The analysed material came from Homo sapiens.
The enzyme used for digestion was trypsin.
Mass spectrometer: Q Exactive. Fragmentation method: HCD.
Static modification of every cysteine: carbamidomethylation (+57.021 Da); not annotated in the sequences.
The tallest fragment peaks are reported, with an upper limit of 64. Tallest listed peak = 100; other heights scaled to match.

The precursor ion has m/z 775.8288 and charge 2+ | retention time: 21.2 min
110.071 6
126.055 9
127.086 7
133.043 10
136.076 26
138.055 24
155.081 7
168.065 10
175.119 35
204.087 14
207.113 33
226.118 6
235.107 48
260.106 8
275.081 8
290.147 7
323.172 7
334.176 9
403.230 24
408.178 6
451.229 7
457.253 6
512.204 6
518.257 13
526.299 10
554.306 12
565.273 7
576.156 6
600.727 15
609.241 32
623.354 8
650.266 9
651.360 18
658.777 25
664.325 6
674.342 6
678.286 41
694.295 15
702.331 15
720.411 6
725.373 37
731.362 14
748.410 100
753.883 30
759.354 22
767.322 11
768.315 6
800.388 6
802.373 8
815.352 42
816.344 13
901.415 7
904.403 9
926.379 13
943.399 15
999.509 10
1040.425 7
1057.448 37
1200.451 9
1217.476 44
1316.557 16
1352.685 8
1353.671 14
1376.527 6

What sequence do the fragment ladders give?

Precursor m/z = 775.8288, charge = 2+, neutral mass = 1549.643 Da.

The y-ion series, read from the C-terminus, with a start of 19.018 (water plus a proton):
y1 175.119: +156.101 = R
y2 290.147: +115.028 = D
y3 403.230: +113.083 = L/I
y4 518.257: +115.027 = D
y5 678.286: +160.029 = C(+57.02)
y6 815.352: +137.066 = H
y7 943.399: +128.047 = Q
y8 1057.448: +114.049 = N
y9 1217.476: +160.028 = C(+57.02)
y10 1316.557: +99.081 = V
Beyond the last y ion, up to the whole peptide (MH+): 234.09 = a gap consistent with A + Y, or F + S, or H + P

b ions read from the N-terminal end; the starting point is a proton (1.007):
b2 235.107: +234.100 = a gap consistent with A + Y, or F + S, or H + P
b3 334.176: +99.069 = V
b? 1376.527: +1042.351 = residues left unassigned
Remainder from the last b ion to MH+ minus water: 156.11 = R

Putting the steps together: (234.100 Da)VCNQHCDLDR. This is not a full sequence. I and L are not distinguished.

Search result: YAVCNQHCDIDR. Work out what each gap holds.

YA accounts for the 234.100 gap (calc. 234.100).
Peptide mass: 1549.640 Da (calculated).

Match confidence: confident
Assignments:
110.07,imm. H
133.04,imm. C(cam)
136.08,imm. Y
175.12,y1
207.11,a2
235.11,b2
260.11,int. VC
275.08,int. CN
290.15,y2
334.18,b3
403.23,y3
408.18,y6²⁺
518.26,y4
600.73,y9-NH3²⁺
609.24,y9²⁺
650.27,y10-NH3²⁺
658.78,y10²⁺
678.29,y5
694.30,y11²⁺
767.32,prec-NH3²⁺
815.35,y6
926.38,y7-NH3
943.40,y7
1040.43,y8-NH3
1057.45,y8
1200.45,y9-NH3
1217.48,y9
1316.56,y10
1376.53,b11